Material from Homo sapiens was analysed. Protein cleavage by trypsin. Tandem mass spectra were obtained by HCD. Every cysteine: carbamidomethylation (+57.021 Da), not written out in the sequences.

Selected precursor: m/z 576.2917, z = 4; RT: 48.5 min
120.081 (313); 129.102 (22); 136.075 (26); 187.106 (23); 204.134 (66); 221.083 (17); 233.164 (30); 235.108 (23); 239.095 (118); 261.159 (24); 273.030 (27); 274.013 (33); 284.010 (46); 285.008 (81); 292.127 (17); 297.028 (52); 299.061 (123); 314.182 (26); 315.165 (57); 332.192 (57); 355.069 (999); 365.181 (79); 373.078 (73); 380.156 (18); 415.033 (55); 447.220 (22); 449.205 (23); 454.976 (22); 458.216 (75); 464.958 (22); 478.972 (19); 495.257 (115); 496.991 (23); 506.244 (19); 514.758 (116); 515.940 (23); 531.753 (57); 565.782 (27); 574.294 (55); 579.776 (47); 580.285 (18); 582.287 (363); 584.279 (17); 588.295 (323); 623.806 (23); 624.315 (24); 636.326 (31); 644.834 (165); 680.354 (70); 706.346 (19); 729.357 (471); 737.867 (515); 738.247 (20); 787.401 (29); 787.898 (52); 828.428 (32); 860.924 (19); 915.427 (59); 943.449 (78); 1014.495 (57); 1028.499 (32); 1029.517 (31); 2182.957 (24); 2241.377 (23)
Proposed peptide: KRGETNNDLFLADVFSYQGK
Posterior probability: 0.99
Mods: none
Formula: C102H156N28O33
Calculated mass: 2301.1390 Da
Share of listed intensity explained: 63%
Cleavages seen: 11 of 19
Neutral mass: 2301.138 Da
Residues the ladder does not order: K1-D8, G19-K20
Peaks accounted for:
y2+ 204.134
y3+ 332.192
y4+ 495.257
y5+ 582.287
y6+ 729.357
y6++ 365.181
y7+ 828.428
y8+ 943.449
y9+ 1014.495
b8+ 915.427
b8++ 458.216
b9++ 514.758
b10++ 588.295
b11++ 644.834
b12++ 680.354
b13++ 737.867
b14++ 787.401
b15+++ 574.294
y1-H2O+ 129.102
y2-NH3+ 187.106
y3-H2O+ 314.182
y3-NH3+ 315.165
b9-NH3++ 506.244
b10-NH3++ 579.776
b11-NH3++ 636.326
int LF-CO 233.164
int FS 235.108
int LF 261.159
int YQ 292.127
int FLAD 447.220
int DVFS 449.205
immonium F 120.081
immonium Y 136.075
b14++ isotope 787.898